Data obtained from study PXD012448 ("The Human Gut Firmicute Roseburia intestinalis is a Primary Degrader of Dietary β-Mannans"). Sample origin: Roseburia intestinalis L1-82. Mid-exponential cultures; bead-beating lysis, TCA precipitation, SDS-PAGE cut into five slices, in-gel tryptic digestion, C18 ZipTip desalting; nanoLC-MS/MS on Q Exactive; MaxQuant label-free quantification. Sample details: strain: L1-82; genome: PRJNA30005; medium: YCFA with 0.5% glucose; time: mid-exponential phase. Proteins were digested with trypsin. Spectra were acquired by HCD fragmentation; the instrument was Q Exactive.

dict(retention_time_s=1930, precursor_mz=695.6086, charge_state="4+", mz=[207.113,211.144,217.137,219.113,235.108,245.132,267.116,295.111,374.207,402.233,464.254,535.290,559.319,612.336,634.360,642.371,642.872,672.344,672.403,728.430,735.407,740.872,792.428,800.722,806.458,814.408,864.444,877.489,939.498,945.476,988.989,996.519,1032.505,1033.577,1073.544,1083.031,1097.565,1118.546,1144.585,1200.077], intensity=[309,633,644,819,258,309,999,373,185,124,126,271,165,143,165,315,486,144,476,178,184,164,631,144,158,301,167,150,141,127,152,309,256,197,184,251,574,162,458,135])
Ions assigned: 374.207 (int. PIY); 672.344 (y12^2+); 735.407 (y6); 740.872 (y13^2+); 806.458 (y7); 814.408 (y14^2+); 877.489 (y8); 945.476 (y16^2+); 988.989 (y17^2+); 1032.505 (y18^2+); 1083.031 (y19^2+); 1118.546 (y20^2+); 1200.077 (y21^2+)
Interpretation: AVPIYATSSYVFHNSQHAADRFGLK
ID confidence: 0.99
Next best: n/a
Elemental formula: C127H187N35O36
Calculated mass: 2778.3878 Da
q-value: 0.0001
Taxon: Roseburia intestinalis
Neutral mass: 2778.405 Da
Probable co-eluting peptide: YMTGFGTVAAM[Oxidation]VK (2+, m/z 696.34): 295.111 (b2); 464.254 (y4); 535.290 (y5); 634.360 (y6); 792.428 (y8); 939.498 (y9); 996.519 (y10); 1097.565 (y11)